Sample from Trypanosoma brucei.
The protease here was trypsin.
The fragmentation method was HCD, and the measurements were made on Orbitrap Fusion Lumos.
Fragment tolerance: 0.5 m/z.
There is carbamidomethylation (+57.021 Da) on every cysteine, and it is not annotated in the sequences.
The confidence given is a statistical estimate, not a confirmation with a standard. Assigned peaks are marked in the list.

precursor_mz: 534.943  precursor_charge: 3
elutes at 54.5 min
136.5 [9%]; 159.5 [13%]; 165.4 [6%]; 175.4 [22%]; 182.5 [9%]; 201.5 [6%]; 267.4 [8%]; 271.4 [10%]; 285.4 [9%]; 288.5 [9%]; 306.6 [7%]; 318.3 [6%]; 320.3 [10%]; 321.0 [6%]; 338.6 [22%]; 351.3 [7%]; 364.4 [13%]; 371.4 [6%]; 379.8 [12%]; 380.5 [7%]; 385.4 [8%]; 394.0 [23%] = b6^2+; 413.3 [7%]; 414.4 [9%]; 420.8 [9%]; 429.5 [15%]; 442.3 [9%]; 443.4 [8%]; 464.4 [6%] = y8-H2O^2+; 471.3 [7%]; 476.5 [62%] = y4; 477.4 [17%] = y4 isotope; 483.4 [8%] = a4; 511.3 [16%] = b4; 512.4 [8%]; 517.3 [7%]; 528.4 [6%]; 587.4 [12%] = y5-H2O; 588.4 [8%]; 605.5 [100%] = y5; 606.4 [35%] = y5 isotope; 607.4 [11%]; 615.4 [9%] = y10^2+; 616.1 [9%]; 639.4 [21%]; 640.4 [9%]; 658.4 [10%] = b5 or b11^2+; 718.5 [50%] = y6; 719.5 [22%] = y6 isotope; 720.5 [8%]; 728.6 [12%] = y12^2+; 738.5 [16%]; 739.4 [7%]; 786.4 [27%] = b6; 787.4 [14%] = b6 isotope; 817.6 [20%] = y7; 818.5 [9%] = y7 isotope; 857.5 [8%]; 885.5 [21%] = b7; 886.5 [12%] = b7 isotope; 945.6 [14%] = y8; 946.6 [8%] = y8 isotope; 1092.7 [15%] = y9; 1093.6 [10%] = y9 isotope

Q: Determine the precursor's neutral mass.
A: 1601.807 Da, i.e. (m/z − 1.00728) × 3.

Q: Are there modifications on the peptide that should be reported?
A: The answer is no.

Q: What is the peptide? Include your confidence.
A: {"FPEHFQVIEGMIR": "99%"}